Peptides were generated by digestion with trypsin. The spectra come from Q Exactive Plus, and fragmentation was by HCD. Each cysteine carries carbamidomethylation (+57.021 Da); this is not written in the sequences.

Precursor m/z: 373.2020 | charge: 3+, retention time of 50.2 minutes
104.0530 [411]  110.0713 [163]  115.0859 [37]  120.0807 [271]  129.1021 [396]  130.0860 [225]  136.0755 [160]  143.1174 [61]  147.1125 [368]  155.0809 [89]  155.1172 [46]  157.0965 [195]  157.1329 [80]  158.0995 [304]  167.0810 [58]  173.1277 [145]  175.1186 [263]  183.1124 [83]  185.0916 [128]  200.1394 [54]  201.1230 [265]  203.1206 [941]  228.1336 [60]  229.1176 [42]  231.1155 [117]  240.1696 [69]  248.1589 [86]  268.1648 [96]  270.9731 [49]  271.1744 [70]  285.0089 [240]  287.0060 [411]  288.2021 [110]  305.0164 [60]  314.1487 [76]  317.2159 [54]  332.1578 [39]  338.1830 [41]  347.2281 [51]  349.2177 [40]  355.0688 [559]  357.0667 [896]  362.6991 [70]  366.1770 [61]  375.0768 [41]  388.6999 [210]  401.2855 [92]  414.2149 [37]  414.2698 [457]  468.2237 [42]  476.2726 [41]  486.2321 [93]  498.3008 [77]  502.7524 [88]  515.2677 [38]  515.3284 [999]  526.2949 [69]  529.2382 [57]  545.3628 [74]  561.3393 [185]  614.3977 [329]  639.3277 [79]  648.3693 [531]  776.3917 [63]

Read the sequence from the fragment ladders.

At charge 3+, a precursor m/z of 373.2020 gives a neutral mass of 1116.584 Da.

Starting from water plus a proton (19.018), the y series reads from the C-terminus:
y1 147.1125: +128.0947 = K
y2 248.1589: +101.0464 = T
y3 347.2281: +99.0692 = V
y4 476.2726: +129.0445 = E
y5 639.3277: +163.0551 = Y
y6 776.3917: +137.0640 = H
From the last y ion to the intact peptide (MH+): 341.20 = an unassigned stretch

Result: [gap 341.20]HYEVTK, incomplete where a mass is shown.

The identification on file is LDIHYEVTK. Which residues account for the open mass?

341.20 Da is LDI, whose residues add up to 341.195.
The peptide's calculated mass is 1116.582 Da.

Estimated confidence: very strong
Peak annotations: 110.0713 [H immonium]; 129.1021 [y1-H2O+]; 130.0860 [y1-NH3+]; 136.0755 [Y immonium]; 147.1125 [y1+]; 201.1230 [a2+]; 229.1176 [b2+]; 248.1589 [y2+]; 347.2281 [y3+]; 388.6999 [y6++]; 476.2726 [y4+]; 502.7524 [y8++]; 639.3277 [y5+]; 776.3917 [y6+]